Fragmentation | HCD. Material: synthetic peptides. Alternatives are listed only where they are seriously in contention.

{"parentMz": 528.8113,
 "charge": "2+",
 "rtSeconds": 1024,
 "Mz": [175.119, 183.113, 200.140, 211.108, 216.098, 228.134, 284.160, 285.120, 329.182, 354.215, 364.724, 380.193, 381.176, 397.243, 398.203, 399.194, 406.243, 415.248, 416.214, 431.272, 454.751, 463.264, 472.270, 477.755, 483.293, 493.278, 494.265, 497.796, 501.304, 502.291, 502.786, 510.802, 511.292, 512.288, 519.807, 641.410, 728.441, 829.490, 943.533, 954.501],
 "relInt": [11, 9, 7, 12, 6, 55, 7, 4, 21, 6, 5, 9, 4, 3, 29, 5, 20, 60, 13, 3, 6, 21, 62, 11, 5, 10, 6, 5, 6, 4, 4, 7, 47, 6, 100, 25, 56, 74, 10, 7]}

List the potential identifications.
LNTSIPQKR (very strong)

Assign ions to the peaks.
y1 175.119, a2 200.140, b2-NH3 211.108, internal-NT 216.098, b2 228.134, b3 329.182, internal-PQK 354.215, y6^2 364.724, b4-H2O 398.203, y7-H2O^2 406.243, y7^2 415.248, b4 416.214, y3 431.272, y8-H2O^2 463.264, y8^2 472.270, b5-H2O 511.292, precursor-H2O^2 519.807, y5 641.410, y6 728.441, y7 829.490, y8 943.533

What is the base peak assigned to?
For m/z 519.807, the assignment is precursor-H2O^2: the whole peptide after loss of water.

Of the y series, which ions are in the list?
y1, y3, y5, y6, y7 and y8.

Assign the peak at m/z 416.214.
m/z 416.214 represents b4, namely the first 4 residues (LNTS), charge 1+.

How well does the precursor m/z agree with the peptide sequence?
By calculation the m/z is 528.8116, which means an error of -0.7 ppm.